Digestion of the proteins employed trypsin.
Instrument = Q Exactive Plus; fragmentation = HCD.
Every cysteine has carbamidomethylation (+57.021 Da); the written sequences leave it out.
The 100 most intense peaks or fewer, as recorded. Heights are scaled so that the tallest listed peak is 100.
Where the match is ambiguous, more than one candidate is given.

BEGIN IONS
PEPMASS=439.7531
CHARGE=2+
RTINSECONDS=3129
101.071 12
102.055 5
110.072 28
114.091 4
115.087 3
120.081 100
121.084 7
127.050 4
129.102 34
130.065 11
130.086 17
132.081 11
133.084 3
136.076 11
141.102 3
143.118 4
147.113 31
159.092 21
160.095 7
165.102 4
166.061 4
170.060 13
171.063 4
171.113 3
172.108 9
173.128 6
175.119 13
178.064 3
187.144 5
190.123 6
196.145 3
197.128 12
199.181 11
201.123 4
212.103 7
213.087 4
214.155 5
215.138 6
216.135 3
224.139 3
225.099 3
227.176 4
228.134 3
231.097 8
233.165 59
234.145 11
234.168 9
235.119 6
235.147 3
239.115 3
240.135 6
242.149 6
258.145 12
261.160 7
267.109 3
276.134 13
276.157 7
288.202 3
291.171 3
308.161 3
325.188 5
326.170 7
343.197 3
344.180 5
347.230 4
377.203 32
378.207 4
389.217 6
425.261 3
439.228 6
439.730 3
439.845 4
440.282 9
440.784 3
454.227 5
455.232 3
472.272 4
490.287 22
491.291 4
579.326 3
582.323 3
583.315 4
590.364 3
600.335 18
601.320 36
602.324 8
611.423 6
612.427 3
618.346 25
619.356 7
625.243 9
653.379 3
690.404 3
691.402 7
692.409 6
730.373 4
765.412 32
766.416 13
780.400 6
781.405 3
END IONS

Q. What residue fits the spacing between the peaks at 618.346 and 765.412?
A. A gap of 147.066 fits phenylalanine (F), residue mass 147.068.

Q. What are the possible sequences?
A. {"LFQLTEK": "confident"}

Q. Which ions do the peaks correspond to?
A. 147.113 = y_1 +K; 276.157 = y_2 +E; 377.203 = y_3 +T; 490.287 = y_4 +L; 618.346 = y_5 +Q; 765.412 = y_6 +F; 261.160 = b_2 +LF; 389.217 = b_3 +Q; 129.102 = y_1-H2O; 130.086 = y_1-NH3; 258.145 = y_2-H2O; 472.272 = y_4-H2O; 600.335 = y_5-H2O; 601.320 = y_5-NH3; 233.165 = a_2; 187.144 = internal LT-CO; 197.128 = internal LT-H2O; 213.087 = internal TE-H2O; 214.155 = internal QL-CO; 215.138 = internal LT; 231.097 = internal TE; 242.149 = internal QL; 276.134 = internal FQ; 325.188 = internal QLT-H2O; 326.170 = internal LTE-H2O; 343.197 = internal QLT; 344.180 = internal LTE; 101.071 = imm(Q); 102.055 = imm(E); 120.081 = imm(F); 121.084 = imm(F) M+1; 234.168 = a_2 M+1; 378.207 = y_3 M+1; 491.291 = y_4 M+1; 602.324 = y_5-NH3 M+1; 766.416 = y_6 M+1

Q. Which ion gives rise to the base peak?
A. At m/z 120.081: imm(F), corresponding to the immonium ion of phenylalanine.

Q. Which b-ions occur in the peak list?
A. b2 and b3.

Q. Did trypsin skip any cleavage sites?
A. Missed sites: 0.

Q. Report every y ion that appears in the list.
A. y1, y2, y3, y4, y5 and y6.